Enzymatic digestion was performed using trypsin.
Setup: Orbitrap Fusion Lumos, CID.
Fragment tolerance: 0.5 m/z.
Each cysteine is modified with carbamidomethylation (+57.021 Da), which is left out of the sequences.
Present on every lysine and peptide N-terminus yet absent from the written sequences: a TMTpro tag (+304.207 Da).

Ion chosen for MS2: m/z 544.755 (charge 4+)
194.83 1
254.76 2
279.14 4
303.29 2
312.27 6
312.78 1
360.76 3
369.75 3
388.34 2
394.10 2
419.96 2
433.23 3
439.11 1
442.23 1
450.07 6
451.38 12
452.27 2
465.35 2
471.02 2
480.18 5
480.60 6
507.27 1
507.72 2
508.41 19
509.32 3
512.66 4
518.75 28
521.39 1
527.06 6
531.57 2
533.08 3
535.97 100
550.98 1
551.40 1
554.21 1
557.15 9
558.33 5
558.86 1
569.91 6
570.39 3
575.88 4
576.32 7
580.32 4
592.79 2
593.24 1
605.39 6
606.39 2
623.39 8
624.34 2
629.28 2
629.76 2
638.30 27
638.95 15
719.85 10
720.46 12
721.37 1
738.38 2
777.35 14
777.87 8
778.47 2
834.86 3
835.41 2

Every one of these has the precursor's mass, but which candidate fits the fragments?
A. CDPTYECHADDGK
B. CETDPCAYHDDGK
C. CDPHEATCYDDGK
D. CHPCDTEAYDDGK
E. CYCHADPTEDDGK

C.

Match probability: 0.99
Peak annotations:
451.38: y1
508.41: y2
254.76: y2++
623.39: y3
312.27: y3++
369.75: y4++
580.32: b2
638.30: b8++
719.85: b9++
777.35: b10++
834.86: b11++
605.39: y3-H2O
452.27: y1 isotope
509.32: y2 isotope
606.39: y3-H2O isotope
624.34: y3 isotope